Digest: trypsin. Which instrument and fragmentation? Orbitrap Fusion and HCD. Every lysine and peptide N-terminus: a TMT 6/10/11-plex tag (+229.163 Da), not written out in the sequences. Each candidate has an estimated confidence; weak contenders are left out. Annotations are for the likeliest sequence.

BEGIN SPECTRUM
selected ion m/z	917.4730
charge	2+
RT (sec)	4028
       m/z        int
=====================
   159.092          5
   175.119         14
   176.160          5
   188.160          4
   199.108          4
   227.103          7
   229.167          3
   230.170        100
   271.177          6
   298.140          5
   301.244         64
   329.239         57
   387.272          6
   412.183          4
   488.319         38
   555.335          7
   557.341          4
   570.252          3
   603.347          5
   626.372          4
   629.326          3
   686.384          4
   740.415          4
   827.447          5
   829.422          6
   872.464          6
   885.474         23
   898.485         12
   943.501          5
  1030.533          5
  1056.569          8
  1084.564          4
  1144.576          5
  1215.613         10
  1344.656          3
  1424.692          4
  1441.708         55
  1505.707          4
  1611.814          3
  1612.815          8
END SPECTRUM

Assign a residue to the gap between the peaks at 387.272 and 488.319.
A difference of 101.047 is observed; it matches threonine (T), residue mass 101.048.

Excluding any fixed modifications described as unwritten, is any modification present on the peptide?
Yes, list oxidation on M9.

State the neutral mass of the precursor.
Neutral mass = 2 × (m/z − 1.00728) = 1832.931 Da.

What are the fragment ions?
imm W 159.092
y1 175.119
int. PE-CO 199.108
int. PE 227.103
intact tag 230.170
y2-NH3 271.177
int. PEA 298.140
a1 301.244
b1 329.239
y3 387.272
int. PEAN 412.183
y4 488.319
b3 555.335
int. PEANSA 570.252
y5 603.347
b4 626.372
y6-CH4SO 686.384
b5 740.415
b6 827.447
y7-CH4SO 872.464
p-CH4SO++ 885.474
b7 898.485
y8-CH4SO 943.501
y9-CH4SO 1030.533
a8 1056.569
b8 1084.564
y10-CH4SO 1144.576
y11-CH4SO 1215.613
y12-CH4SO 1344.656
y13-CH4SO 1441.708
y13 1505.707

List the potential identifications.
VPEANSAWM[Oxidation]DTVIR 99%